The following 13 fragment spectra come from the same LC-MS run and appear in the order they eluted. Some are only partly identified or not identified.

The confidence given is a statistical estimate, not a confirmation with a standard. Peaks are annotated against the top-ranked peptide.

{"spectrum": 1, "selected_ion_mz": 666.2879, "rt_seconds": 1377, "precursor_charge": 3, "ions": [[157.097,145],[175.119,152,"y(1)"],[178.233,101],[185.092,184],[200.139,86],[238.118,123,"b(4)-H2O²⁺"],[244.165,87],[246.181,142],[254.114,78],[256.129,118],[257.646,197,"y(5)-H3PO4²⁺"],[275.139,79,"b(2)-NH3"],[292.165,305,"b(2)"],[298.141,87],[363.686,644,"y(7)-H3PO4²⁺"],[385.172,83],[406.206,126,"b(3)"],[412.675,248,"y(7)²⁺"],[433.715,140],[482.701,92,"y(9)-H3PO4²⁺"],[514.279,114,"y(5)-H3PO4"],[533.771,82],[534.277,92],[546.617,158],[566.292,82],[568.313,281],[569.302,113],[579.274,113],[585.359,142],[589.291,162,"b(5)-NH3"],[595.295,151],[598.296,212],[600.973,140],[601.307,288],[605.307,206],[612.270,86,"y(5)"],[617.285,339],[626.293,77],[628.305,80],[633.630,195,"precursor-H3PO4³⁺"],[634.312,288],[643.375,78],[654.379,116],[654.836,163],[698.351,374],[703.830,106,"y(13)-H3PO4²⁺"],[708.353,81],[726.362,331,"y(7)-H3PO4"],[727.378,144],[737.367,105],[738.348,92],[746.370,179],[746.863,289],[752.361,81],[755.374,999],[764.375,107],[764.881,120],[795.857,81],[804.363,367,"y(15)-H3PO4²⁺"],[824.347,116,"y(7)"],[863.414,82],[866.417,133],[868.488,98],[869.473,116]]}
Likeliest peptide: YKNSLETVGT[+79.9663]PDS[+79.9663]GRGR - 90%

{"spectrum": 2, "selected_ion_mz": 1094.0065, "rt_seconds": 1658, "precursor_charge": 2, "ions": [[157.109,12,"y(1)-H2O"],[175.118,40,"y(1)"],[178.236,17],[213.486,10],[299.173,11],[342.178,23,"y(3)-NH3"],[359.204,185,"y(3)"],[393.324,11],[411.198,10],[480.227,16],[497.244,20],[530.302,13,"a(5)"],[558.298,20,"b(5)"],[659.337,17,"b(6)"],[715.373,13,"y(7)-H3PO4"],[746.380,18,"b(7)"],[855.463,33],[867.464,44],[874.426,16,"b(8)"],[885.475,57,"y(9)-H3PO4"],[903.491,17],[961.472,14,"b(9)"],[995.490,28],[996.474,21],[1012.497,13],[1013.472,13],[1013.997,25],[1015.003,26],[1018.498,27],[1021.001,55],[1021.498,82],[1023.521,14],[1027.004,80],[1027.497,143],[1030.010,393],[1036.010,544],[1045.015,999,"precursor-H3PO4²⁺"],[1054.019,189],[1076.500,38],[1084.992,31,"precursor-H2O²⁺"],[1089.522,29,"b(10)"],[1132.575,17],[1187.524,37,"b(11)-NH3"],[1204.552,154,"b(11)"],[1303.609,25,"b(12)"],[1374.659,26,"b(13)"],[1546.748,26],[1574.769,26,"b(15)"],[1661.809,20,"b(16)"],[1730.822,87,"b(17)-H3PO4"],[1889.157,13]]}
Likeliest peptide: RQSSVTSQSQDVASLSS[+79.9663]PSR - 98%

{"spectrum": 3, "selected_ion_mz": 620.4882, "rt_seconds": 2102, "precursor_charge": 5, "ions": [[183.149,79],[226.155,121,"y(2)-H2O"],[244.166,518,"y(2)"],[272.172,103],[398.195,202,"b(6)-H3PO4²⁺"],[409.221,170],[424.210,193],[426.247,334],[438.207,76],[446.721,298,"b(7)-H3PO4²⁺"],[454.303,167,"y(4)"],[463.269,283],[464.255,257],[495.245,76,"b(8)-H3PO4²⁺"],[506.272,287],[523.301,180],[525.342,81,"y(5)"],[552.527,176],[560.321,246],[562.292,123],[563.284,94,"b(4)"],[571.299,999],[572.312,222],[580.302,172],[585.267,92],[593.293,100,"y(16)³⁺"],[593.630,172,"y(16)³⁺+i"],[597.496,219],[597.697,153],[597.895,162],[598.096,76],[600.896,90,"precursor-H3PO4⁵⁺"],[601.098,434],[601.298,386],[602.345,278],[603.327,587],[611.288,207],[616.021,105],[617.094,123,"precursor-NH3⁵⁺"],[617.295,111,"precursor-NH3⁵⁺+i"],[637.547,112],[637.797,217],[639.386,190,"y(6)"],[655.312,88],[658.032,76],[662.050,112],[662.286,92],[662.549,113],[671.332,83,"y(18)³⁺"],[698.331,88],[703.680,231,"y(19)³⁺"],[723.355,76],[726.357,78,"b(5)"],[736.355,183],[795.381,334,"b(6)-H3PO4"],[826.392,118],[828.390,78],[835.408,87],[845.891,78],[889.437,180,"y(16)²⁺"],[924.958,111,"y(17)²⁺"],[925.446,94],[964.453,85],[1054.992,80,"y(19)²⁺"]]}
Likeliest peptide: KYRDYS[+79.9663]PPYAPSHQQYSSSHNAPLPK - 90%

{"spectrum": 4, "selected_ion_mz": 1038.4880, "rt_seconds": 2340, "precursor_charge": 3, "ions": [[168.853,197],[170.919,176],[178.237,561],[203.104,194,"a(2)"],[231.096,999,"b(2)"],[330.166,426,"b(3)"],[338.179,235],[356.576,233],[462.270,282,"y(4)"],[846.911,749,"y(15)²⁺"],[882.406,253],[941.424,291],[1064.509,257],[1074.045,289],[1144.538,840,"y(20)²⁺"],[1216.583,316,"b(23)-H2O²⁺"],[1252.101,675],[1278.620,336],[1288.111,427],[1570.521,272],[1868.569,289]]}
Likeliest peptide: TEVLAAGSPGENKS[+79.9663]PPRPC[+57.0215]GLNHSDSLSR - 30%; TEVLAAGS[+79.9663]PGENKSPPRPC[+57.0215]GLNHSDSLSR - 30%
The fragments leave the site open.

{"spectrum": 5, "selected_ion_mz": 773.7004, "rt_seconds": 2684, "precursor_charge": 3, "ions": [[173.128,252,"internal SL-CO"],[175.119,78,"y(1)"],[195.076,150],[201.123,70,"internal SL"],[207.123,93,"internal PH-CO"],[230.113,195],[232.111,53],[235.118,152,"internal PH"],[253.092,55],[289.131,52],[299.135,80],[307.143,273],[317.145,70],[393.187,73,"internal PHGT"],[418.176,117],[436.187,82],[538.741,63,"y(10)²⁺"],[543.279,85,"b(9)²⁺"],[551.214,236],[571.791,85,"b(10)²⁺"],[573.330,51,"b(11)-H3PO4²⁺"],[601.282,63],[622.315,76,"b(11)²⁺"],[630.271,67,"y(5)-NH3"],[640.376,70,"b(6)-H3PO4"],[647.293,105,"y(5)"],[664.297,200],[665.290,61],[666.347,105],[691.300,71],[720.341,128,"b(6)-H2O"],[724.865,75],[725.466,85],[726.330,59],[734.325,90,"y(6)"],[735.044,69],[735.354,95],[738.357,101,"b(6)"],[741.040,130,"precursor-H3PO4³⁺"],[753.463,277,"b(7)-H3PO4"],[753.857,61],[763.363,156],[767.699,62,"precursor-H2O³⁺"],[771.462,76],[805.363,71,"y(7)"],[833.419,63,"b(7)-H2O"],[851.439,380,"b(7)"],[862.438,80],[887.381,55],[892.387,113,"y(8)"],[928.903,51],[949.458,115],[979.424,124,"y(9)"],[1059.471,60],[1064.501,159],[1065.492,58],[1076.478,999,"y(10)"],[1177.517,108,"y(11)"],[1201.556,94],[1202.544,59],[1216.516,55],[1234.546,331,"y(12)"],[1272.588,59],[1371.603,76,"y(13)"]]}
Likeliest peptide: S[+79.9663]RSLTLLPHGTPSSASPC[+57.0215]SQR - 45%; SRS[+79.9663]LTLLPHGTPSSASPC[+57.0215]SQR - 40%; SRSLT[+79.9663]LLPHGTPSSASPC[+57.0215]SQR - 10%
The fragments leave the site open.

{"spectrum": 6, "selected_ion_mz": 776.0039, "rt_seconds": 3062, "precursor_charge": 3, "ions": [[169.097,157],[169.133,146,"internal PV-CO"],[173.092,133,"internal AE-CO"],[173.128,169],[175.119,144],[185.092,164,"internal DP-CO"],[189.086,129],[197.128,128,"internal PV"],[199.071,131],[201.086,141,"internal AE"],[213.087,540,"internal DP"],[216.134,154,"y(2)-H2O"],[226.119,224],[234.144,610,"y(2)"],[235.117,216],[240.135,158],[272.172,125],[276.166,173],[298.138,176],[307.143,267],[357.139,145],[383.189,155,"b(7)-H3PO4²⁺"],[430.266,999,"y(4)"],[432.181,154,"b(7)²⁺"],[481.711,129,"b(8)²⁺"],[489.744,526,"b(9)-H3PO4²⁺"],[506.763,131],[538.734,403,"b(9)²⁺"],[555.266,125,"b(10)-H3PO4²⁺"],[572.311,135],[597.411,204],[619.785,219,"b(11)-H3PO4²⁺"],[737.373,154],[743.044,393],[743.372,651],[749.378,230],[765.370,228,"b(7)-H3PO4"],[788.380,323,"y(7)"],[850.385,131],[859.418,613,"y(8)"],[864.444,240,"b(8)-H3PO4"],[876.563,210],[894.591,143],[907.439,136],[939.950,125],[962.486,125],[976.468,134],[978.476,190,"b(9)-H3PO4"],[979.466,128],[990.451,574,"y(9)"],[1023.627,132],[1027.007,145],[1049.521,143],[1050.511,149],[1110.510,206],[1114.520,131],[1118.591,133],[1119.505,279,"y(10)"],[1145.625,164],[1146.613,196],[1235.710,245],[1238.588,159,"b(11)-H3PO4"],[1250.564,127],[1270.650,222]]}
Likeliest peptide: KAVS[+79.9663]MHEVNMEMAENDPVSK - 90%

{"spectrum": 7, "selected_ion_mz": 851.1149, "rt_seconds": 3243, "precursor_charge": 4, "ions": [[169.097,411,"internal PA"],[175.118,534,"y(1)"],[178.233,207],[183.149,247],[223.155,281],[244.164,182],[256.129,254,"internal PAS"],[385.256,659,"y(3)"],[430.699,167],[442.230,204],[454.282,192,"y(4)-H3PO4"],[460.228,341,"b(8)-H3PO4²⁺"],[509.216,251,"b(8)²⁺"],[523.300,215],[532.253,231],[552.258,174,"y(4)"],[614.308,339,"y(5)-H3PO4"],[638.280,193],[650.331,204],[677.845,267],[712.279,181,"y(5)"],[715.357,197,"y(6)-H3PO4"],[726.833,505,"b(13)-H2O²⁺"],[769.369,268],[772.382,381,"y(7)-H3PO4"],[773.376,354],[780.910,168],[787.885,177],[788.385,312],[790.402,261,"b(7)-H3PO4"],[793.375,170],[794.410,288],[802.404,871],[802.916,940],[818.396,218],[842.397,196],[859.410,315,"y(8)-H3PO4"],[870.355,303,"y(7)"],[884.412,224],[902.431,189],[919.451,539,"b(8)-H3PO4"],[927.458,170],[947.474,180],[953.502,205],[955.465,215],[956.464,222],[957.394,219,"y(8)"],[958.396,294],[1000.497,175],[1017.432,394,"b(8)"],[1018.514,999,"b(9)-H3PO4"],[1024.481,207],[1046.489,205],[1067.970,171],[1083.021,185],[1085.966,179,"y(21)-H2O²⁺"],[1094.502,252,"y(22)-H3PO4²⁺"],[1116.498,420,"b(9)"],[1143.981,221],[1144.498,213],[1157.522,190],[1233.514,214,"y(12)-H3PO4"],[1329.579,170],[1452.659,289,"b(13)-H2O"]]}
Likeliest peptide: SKKYS[+79.9663]DVEVPASVTGHSFASDGDSGTC[+57.0215]S[+79.9663]PLR - 50%; S[+79.9663]KKYSDVEVPASVTGHSFASDGDSGTC[+57.0215]S[+79.9663]PLR - 40%
The fragments leave the site open.

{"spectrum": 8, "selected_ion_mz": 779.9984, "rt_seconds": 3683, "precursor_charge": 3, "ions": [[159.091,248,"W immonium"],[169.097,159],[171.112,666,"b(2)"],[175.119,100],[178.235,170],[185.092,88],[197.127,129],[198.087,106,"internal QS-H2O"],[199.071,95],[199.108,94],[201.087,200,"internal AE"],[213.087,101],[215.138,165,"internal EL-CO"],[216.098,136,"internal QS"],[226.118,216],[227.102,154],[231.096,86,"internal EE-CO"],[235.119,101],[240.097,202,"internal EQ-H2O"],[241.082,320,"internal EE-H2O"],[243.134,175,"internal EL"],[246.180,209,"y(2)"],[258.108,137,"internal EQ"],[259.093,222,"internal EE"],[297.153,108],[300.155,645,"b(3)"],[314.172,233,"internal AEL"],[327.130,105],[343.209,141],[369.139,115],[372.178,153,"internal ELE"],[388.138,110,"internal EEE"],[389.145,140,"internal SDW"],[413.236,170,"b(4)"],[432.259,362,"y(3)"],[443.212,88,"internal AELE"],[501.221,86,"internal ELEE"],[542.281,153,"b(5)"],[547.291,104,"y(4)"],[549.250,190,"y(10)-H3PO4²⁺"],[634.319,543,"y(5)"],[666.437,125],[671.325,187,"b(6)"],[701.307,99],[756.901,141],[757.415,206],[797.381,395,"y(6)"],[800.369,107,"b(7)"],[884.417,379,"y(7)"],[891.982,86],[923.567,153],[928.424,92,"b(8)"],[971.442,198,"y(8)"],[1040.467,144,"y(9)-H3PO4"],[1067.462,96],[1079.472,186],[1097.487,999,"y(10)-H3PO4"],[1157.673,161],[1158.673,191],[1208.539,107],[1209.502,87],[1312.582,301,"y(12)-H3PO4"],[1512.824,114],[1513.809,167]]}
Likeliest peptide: VAELEEEQSQGS[+79.9663]SSYSDWVK - 98%

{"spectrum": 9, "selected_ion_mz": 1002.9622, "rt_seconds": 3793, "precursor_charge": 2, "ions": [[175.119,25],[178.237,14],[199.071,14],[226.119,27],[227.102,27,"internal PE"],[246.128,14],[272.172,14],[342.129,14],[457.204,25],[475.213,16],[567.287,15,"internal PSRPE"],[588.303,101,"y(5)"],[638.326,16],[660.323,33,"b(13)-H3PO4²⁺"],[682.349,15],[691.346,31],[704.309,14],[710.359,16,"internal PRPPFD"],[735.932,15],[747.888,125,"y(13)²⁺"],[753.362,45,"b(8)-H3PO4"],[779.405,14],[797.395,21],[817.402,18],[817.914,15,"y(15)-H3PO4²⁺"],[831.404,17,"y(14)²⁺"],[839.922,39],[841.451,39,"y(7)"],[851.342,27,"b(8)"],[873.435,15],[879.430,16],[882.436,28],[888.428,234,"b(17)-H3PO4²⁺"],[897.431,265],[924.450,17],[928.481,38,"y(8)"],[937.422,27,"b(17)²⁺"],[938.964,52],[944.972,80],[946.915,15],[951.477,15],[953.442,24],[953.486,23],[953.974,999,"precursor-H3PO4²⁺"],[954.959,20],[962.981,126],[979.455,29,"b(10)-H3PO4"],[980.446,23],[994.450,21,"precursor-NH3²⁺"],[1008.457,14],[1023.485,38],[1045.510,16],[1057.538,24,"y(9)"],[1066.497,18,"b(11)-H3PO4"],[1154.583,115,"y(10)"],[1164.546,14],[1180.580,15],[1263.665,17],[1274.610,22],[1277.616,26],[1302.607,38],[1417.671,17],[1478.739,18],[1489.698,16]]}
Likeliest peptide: SGQAS[+79.9663]PSRPESPRPPFDL - 90%; S[+79.9663]GQASPSRPESPRPPFDL - 5%
The fragments leave the site open.

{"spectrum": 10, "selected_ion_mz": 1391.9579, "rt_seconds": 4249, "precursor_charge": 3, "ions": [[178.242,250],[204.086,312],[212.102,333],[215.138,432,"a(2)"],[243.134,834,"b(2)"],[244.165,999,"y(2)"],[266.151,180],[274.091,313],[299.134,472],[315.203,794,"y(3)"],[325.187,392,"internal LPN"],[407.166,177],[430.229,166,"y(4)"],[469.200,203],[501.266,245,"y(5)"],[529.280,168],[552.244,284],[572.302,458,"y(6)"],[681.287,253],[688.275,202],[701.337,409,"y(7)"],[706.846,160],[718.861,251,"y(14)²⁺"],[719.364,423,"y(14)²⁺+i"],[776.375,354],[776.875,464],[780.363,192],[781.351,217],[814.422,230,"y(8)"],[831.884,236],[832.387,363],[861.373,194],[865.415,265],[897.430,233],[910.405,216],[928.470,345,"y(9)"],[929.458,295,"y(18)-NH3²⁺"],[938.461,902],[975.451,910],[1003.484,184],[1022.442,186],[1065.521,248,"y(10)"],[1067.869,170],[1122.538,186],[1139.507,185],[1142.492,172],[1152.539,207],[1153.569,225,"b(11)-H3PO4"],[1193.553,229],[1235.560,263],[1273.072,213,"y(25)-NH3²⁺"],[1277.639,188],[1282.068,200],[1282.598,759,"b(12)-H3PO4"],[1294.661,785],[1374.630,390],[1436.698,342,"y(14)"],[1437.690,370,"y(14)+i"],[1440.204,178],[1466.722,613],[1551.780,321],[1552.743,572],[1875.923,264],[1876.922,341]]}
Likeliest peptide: IELPNS[+79.9663]TSTEVEMTPSSEASEPVQNGNLSHNIEAADAPK - 20%; IELPNSTS[+79.9663]TEVEMTPSSEASEPVQNGNLSHNIEAADAPK - 20%; IELPNSTSTEVEMT[+79.9663]PSSEASEPVQNGNLSHNIEAADAPK - 10%; IELPNST[+79.9663]STEVEMTPSSEASEPVQNGNLSHNIEAADAPK - 10%
The fragments leave the site open.

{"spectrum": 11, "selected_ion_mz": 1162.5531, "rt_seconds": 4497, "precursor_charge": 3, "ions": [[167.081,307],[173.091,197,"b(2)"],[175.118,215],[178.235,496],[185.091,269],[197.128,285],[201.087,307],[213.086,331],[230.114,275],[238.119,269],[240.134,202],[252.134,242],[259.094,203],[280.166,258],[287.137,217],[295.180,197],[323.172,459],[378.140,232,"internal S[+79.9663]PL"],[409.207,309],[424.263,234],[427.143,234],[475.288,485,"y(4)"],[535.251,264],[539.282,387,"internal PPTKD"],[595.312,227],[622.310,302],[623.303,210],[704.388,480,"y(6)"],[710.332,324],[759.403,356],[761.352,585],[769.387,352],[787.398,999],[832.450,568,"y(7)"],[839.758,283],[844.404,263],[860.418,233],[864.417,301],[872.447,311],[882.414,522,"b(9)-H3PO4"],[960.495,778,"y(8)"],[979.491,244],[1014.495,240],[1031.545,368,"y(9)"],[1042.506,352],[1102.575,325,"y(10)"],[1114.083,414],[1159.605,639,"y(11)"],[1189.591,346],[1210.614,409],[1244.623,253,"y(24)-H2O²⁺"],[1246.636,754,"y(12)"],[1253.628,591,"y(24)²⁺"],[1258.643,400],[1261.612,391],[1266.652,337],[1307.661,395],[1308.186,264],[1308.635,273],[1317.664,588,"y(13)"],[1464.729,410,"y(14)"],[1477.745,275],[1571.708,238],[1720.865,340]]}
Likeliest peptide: TADSVS[+79.9663]PLEPPTKDTFPSAFASGAAQQTQTQVK - 70%; TADS[+79.9663]VSPLEPPTKDTFPSAFASGAAQQTQTQVK - 15%
The fragments leave the site open.

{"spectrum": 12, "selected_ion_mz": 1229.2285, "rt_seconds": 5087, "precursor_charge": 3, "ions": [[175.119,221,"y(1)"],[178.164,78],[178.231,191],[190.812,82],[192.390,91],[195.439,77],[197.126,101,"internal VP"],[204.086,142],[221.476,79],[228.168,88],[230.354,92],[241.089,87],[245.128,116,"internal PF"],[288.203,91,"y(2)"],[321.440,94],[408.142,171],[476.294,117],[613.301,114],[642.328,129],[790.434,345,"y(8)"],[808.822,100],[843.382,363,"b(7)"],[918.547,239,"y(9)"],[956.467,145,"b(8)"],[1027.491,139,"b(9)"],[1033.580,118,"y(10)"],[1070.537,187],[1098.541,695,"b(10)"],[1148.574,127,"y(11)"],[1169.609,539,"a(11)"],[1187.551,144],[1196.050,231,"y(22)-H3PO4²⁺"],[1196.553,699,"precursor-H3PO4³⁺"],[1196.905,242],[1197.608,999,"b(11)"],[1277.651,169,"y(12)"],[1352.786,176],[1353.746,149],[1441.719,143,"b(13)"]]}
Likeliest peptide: IRAEEEDLAAVPFLAS[+79.9663]DNEEEEDDKGSTGSLIR - 90%

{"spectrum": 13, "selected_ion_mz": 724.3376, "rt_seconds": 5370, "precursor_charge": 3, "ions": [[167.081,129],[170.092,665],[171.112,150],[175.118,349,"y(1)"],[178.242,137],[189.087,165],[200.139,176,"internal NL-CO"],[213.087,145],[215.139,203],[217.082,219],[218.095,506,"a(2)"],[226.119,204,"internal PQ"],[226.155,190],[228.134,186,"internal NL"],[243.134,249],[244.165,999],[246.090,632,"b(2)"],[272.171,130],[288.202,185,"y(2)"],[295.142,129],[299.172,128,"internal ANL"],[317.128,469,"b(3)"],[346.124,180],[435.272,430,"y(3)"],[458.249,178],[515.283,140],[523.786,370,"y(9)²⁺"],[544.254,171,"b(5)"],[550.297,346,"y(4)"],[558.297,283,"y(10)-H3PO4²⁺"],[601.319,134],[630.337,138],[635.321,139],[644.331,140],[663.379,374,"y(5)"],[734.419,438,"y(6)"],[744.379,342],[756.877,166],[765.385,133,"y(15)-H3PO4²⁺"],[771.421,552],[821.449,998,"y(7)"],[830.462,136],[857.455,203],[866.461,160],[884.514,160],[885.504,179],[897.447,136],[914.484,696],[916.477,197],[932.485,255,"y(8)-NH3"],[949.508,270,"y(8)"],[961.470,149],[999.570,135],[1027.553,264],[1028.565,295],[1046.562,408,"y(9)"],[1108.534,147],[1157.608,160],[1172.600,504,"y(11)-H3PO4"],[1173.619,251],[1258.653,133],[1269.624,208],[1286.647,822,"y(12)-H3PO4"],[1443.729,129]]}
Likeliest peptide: NMANLSGVNGS[+79.9663]PQSALDFIR - 99%
Likely interfering peptide: RPFTQNLGLEELGIELDPK (3+, m/z 723.72): y(2) 244.165, y(5) 601.319, b(5) 630.337, b(6) 744.379, y(7) 771.421, b(8) 914.484

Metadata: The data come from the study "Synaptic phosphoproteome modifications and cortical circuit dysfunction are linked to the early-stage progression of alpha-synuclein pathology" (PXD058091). The analysed material came from Mus musculus. Experimental condition: strain: C57; material: sensorimotor cortex homogenate; treatment: alpha-synuclein preformed fibrils; time: 3 months post-injection; extract: phosphopeptide enrichment (PolyMAC). Enzymatic digestion was performed using trypsin. Mass spectrometer: Orbitrap Fusion Lumos. Fragmentation method: HCD.